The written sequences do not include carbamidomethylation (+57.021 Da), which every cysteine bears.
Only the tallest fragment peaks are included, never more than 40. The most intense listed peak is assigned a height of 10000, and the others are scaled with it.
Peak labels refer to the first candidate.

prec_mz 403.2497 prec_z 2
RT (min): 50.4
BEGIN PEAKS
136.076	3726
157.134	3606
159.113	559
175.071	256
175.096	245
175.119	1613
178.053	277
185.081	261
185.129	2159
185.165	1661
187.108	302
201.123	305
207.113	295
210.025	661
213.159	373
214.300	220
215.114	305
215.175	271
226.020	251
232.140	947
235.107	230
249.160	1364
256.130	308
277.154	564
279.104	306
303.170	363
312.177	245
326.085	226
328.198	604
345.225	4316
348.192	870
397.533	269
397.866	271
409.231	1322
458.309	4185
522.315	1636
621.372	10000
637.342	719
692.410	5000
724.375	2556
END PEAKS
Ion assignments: 175.119: y1 +R | 232.140: y2 +G | 345.225: y3 +I | 458.309: y4 +L | 621.372: y5 +Y | 692.410: y6 +A | 185.129: b2 +LA | 348.192: b3 +Y | 215.114: y2-NH3 | 328.198: y3-NH3 | 157.134: a2 | 207.113: internal AY-CO | 235.107: internal AY | 249.160: internal YL-CO | 277.154: internal YL | 136.076: imm. Y
What it could be:
1) LAYLIGR (secure, 99%)
Modified residues: none
Chemical formula: C38H64N10O9
Theoretical neutral mass: 804.4858 Da
Error: -1.1 ppm
Matched intensity: 74%
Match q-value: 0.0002
Protein match: Small ribosomal subunit protein bS6 (rpsF, Q3ZY12)
Residues: 61-67
Protein's organism: Dehalococcoides mccartyi
Precursor neutral mass: 804.485 Da

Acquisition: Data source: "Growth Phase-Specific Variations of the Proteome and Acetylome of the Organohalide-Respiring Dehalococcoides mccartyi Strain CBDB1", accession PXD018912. This sample is of Dehalococcoides mccartyi CBDB1 origin. The enzyme used for digestion was trypsin.